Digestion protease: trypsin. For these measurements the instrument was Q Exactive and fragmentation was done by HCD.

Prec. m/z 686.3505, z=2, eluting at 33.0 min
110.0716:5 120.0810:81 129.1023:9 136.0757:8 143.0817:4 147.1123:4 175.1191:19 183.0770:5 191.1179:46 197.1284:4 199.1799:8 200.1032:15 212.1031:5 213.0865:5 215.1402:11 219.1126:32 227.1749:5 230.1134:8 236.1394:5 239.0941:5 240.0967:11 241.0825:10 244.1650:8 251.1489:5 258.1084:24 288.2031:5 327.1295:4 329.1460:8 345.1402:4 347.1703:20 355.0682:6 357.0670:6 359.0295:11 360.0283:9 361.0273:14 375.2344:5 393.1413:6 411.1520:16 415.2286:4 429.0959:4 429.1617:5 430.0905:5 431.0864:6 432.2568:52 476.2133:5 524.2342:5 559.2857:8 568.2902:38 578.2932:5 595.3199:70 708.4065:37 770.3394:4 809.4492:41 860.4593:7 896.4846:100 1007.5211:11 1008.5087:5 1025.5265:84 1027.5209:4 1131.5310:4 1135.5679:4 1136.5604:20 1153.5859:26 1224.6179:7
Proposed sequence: FAQESTLYGSIR
Probability: 99%
PTMs: none
Elemental formula: C61H94N16O20
Theoretical neutral mass: 1370.6830 Da
Mass error: +2.5 ppm
What each peak is:
- 120.08: immonium F
- 136.08: immonium Y
- 175.12: y1
- 191.12: a2
- 197.13: internal TL-H2O
- 200.10: internal AQ
- 215.14: internal TL
- 219.11: b2
- 230.11: internal QE-CO
- 240.10: internal QE-H2O
- 258.11: internal QE
- 288.20: y2
- 327.13: internal QES-H2O
- 329.15: internal AQE
- 345.14: internal QES
- 347.17: b3
- 375.23: y3
- 415.23: y4-NH3
- 432.26: y4
- 476.21: b4
- 568.29: y10-H2O²⁺
- 578.29: y5-NH3
- 595.32: y5
- 708.41: y6
- 809.45: y7
- 896.48: y8
- 1007.52: y9-H2O
- 1008.51: y9-NH3
- 1025.53: y9
- 1135.57: y10-H2O
- 1136.56: y10-NH3
- 1153.59: y10
- 1224.62: y11